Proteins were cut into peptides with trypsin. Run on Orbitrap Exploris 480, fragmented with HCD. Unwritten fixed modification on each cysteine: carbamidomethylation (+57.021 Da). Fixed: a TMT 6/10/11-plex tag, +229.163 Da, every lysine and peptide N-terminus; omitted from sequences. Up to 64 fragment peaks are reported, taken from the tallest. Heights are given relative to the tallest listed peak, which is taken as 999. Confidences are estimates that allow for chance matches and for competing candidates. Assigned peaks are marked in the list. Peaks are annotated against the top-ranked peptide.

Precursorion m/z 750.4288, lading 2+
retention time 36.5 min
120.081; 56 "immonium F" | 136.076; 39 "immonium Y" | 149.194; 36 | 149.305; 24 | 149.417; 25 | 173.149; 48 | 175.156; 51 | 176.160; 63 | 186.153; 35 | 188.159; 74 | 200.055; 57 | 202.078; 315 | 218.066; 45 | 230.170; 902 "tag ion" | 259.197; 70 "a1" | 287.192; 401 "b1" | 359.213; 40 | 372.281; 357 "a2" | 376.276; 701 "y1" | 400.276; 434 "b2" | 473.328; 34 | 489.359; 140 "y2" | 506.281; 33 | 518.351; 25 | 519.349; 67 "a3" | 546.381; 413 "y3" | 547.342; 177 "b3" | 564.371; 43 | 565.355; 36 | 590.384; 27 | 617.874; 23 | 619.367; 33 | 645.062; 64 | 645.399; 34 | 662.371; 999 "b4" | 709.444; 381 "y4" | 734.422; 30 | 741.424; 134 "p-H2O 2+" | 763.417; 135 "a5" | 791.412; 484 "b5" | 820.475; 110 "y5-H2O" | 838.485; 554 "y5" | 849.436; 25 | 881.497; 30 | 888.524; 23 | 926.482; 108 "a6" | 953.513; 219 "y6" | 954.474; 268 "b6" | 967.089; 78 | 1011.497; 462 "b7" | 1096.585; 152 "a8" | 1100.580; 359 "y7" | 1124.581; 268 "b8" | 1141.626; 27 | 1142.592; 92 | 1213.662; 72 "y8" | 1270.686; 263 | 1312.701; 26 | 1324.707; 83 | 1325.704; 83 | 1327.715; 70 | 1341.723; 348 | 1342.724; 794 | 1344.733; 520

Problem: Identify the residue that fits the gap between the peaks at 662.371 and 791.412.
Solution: A difference of 129.041 is observed; it matches glutamate (E), residue mass 129.043.

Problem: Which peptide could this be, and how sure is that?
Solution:
1. GIFDEYGIK - 0.99